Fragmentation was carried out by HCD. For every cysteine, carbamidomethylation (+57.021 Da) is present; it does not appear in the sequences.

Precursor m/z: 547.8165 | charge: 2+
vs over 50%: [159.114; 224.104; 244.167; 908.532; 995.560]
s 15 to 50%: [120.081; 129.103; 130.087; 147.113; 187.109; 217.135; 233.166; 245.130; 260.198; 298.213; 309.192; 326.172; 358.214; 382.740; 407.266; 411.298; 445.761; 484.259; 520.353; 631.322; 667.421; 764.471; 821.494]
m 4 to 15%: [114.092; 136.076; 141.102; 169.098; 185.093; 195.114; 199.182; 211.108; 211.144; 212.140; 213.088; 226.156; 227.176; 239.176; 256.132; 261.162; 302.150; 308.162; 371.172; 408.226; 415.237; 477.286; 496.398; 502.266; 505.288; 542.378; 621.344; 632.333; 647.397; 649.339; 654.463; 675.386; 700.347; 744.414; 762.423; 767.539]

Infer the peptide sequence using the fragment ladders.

For precursor m/z 547.8165 and charge 2+: neutral mass 1093.618 Da.

y series, C-terminal residue first, counted from water plus a proton (19.018):
y1 147.113: +128.095 = K
y2 260.198: +113.085 = L/I
y3 407.266: +147.068 = F
y4 520.353: +113.087 = L/I
y5 667.421: +147.068 = F
y6 764.471: +97.050 = P
y7 821.494: +57.023 = G
y8 908.532: +87.038 = S
y9 995.560: +87.028 = S
What remains between the final y ion and the whole peptide (MH+)? 99.07 = V

The matched peptide is VSSGPFLFIK, calculated mass 1093.617 Da. The ladders do not distinguish L from I.

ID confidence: very strong
Fragment matches:
ion	m/z
y1	147.113
y2	260.198
y3	407.266
y4	520.353
y5	667.421
y6	764.471
y6++	382.740
y7	821.494
y8	908.532
y9	995.560
b2	187.109
y1-H2O	129.103
y1-NH3	130.087
y8-H2O++	445.761
b2-H2O	169.098
b3-H2O	256.132
a2	159.114
internal PF-CO	217.135
internal FL-CO	233.166
internal PF	245.130
internal FL	261.162
internal GPF	302.150
internal PFL	358.214
internal GPFL	415.237
imm. F	120.081